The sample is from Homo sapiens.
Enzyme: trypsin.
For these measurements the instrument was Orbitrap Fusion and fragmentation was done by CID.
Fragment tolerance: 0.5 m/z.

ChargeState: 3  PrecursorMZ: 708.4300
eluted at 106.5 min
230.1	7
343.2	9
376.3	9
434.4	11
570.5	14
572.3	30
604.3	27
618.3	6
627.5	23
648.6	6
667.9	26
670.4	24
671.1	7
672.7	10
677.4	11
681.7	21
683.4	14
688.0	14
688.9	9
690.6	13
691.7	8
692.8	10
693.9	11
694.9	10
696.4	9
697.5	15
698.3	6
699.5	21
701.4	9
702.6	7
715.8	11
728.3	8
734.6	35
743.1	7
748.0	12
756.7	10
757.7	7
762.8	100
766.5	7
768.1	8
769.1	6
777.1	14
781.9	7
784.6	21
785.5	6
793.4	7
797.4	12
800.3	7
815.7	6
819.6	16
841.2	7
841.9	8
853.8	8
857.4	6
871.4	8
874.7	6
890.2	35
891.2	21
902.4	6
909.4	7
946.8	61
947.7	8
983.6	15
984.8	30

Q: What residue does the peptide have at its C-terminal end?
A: Lysine, i.e. K.

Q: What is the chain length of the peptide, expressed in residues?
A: 14 residues.

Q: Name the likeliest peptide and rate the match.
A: [+229.1629]-LVINDLTYHVRPPK[+229.1629] - probable

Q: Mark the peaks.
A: 343.2 = b1; 376.3 = y1; 570.5 = y3; 572.3 = b8-H2O++; 670.4 = y9++; 690.6 = b10-H2O++; 699.5 = b10++; 766.5 = b5-H2O; 784.6 = b5; 785.5 = b5 13C; 874.7 = b13++

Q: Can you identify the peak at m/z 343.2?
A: mz=343.2; ion=b1; description=the first residue (L), charge 1+

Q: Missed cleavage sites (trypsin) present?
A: No.